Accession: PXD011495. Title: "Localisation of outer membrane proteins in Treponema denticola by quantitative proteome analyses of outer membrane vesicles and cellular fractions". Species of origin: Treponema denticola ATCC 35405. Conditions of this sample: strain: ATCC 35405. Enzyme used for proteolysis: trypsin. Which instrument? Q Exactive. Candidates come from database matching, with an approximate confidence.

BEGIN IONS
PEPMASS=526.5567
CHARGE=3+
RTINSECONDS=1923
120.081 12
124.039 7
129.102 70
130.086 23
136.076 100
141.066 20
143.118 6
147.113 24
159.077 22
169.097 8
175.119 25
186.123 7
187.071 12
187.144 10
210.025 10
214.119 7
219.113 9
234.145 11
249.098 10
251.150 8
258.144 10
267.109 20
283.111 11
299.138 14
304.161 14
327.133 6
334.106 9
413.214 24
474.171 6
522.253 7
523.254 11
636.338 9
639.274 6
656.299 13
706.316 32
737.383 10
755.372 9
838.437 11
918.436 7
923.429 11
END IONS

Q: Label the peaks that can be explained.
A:
147.113 → y1 +K
413.214 → y3 +HE
656.299 → y5 +NE
755.372 → y6 +V
918.436 → y7 +Y
187.071 → b2 +GE
334.106 → b3 +M[+15.9949]
129.102 → y1-H2O
130.086 → y1-NH3
258.144 → y2-H2O
639.274 → y5-NH3
159.077 → a2
186.123 → int(VN-CO)
214.119 → int(VN)
249.098 → int(EH-H2O)
267.109 → int(EH)
299.138 → int(YY-CO)
327.133 → int(YY)
474.171 → int(M[+15.9949]YY)
136.076 → imm. Y

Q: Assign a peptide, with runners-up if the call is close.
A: GEM[+15.9949]YYYVNEHEK (99%)

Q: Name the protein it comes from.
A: TPR domain protein (TDE_0430, Q73QL3), residues 81 to 92.

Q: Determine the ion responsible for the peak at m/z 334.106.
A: m/z 334.106 = b3; the first 3 residues (GEM), charge 1+.

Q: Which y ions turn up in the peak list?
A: y1, y3, y5, y6 and y7.

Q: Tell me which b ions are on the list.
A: b2 and b3.